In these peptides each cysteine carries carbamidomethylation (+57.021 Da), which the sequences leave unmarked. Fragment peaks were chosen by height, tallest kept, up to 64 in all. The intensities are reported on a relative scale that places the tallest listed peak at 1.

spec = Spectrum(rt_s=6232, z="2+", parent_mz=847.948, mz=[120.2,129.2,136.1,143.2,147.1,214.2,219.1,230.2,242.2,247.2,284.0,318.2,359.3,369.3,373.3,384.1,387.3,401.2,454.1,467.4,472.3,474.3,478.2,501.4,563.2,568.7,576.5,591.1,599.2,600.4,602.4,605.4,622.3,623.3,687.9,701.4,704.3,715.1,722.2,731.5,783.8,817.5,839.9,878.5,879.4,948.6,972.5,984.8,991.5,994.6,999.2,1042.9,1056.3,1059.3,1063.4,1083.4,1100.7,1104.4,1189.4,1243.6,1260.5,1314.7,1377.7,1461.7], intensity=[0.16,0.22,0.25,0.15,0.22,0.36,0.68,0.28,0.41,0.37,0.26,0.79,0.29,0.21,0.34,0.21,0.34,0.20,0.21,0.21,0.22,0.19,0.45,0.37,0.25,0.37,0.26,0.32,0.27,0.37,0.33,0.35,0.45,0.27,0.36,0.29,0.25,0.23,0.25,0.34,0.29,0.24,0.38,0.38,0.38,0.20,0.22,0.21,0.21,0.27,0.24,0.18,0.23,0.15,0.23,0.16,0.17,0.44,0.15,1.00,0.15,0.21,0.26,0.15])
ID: M(+15.99)VACILLFETKPSVA (0.99)
Modifications: oxidation on M1
Calculated mass: 1693.8783 Da
Explained intensity: 30%
Cleavages seen: 9 of 14
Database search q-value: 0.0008
Observed mass: 1693.881 Da
Termini: one end was not made by the enzyme
Residues whose order the peaks leave open: M1-V2, P12-A15
Marked peaks: 318.2 (b3), 219.1 (a2), 478.2 (b4), 878.5 (y8), 247.2 (b2), 501.4 (y5), 373.3 (y4), 731.5 (y7), 602.4 (y6), 230.2 (b2-NH3), 1377.7 (y12), 704.3 (b6), 563.2 (a5), 817.5 (b7), 991.5 (y9), 120.2 (Imm-F)

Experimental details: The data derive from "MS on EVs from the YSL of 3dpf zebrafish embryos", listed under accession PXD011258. The sample originates from Danio rerio. Conditions of this sample: material: extracellular vesicles. The proteins were cleaved with trypsin. For these measurements the instrument was LTQ Orbitrap and fragmentation was done by HCD. Fragments were measured at unit resolution, so match them within 0.5 m/z.